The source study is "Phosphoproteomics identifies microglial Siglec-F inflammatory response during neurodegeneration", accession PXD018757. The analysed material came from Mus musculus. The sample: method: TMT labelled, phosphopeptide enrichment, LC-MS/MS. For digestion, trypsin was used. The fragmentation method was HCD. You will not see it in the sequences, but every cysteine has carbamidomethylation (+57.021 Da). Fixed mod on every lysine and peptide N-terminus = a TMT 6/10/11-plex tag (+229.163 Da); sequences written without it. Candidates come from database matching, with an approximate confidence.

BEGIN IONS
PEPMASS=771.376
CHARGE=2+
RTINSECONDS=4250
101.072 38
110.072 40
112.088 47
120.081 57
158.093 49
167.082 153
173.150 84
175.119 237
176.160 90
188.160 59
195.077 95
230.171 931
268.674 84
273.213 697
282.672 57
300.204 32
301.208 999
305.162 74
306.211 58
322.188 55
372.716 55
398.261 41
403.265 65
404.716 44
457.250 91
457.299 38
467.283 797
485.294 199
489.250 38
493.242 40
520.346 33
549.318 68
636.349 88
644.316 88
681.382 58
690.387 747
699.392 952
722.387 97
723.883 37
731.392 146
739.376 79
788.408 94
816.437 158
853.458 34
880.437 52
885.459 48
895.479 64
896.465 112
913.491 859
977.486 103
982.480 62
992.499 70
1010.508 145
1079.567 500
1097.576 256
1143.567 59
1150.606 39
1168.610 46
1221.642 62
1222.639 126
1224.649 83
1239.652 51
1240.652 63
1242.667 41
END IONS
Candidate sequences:
* APS(+79.97)PPM(+15.99)SQVFR (0.99)
Elemental formula: C62[13C]4H106N16[15N]O21PS
Monoisotopic mass: 1540.7312 Da
Bond coverage: 8 of 10
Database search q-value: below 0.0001
Labelled peaks: imm. Q at 101.072, imm. R-17 at 112.088, imm. F at 120.081, y1-17 at 158.093, y1 at 175.119, cleaved tag at 230.171, a1 at 273.213, b1 at 301.208, y2-17 at 305.162, y2 at 322.188, b2 at 398.261, y8-64^2 at 457.250, b3-98 at 467.283, y8^2 at 489.250, y4 at 549.318, y5 at 636.349, parent-98^2 at 722.387, parent-64^2 at 739.376, y7-64 at 816.437, y7 at 880.437, y8-64 at 913.491, y8 at 977.486, y10-98 at 1143.567